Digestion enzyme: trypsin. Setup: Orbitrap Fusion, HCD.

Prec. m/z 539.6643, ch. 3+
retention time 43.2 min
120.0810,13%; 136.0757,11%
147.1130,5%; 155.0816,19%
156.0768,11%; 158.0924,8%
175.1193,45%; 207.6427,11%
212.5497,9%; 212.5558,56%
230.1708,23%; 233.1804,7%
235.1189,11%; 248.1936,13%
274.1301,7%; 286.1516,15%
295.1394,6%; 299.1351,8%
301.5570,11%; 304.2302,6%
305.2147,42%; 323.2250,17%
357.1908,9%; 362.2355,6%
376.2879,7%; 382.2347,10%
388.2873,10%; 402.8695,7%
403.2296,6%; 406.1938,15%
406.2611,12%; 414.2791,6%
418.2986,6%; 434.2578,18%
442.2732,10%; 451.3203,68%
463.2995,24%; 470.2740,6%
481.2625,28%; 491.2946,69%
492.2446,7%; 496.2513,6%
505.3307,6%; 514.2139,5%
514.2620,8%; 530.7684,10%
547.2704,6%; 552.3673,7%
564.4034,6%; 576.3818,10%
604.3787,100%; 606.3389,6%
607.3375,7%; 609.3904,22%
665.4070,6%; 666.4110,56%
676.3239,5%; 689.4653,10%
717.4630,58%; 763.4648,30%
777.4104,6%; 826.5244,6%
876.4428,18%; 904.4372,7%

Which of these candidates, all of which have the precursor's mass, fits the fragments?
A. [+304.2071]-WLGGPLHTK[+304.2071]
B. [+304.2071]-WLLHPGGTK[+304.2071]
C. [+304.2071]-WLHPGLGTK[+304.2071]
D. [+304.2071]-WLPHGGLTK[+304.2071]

B: [+304.2071]-WLLHPGGTK[+304.2071].

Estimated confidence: 0.99
What each peak is:
internal-PG	155.0816
internal-HP	235.1189
cleaved tag	305.2147
y5++	382.2347
y1	451.3203
a1	463.2995
b1	491.2946
y2	552.3673
a2	576.3818
b2	604.3787
y3	609.3904
y4	666.4110
a3	689.4653
b3	717.4630
y5	763.4648